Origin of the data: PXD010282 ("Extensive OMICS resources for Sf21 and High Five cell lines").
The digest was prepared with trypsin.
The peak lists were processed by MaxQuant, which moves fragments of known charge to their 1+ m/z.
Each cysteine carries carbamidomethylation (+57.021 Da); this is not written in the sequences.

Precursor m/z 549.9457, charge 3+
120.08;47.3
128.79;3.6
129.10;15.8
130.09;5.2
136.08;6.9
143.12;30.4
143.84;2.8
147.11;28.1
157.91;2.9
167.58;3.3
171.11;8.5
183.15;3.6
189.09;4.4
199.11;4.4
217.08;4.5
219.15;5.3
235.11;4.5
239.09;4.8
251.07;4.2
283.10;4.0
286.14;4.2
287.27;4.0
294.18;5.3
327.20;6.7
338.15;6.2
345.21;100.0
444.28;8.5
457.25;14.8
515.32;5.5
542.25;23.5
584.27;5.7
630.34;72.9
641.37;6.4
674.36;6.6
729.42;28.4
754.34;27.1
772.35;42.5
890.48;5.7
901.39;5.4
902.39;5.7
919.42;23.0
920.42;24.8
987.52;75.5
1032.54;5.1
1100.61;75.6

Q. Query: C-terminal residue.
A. Lysine, i.e. K.

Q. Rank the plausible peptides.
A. KPENDTSFVDAVPTK (prob. 99%)

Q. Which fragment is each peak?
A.
345.21,y3
630.34,y6
120.08,immonium F
772.35,b7
143.12,internal AV-CO
729.42,y7
147.11,y1
754.34,b7-H2O
920.42,b8 M+1
919.42,b8
129.10,y1-H2O
171.11,internal AV
444.28,y4
327.20,a3
902.39,b8-NH3
584.27,b5
515.32,y5
901.39,b8-H2O
130.09,y1-NH3
217.08,internal DT
235.11,internal SF
189.09,internal TS
199.11,internal PT
286.14,internal VDA